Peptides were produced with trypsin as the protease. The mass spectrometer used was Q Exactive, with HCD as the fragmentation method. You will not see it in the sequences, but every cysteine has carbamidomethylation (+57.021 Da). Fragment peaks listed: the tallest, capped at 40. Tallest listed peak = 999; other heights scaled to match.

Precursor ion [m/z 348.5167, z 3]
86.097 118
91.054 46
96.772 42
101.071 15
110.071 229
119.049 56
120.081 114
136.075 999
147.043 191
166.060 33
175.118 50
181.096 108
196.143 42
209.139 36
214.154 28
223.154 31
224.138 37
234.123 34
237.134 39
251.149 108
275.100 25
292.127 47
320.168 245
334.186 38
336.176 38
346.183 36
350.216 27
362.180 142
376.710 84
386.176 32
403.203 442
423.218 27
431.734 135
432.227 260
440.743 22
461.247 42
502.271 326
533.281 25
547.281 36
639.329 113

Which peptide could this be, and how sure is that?
YQLHVGGNR
Certainty: high, 99%

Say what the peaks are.
immonium L/I (86.097) | immonium Q (101.071) | immonium H (110.071) | immonium Y (136.075) | y1 (175.118) | int HV-CO (209.139) | int LH-CO (223.154) | int HV (237.134) | int LH (251.149) | b2-NH3 (275.100) | b2 (292.127) | y6^2+ (320.168) | y3 (346.183) | int LHV (350.216) | y7^2+ (376.710) | y4-NH3 (386.176) | y4 (403.203) | y8-NH3^2+ (432.227) | y8^2+ (440.743) | y5 (502.271) | y6 (639.329)

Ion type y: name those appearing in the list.
y1, y3, y4, y5, y6, y7 and y8.

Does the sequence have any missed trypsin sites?
No site was missed.

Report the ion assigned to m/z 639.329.
You are looking at y6 at m/z 639.329, which corresponds to the last 6 residues (HVGGNR), charge 1+.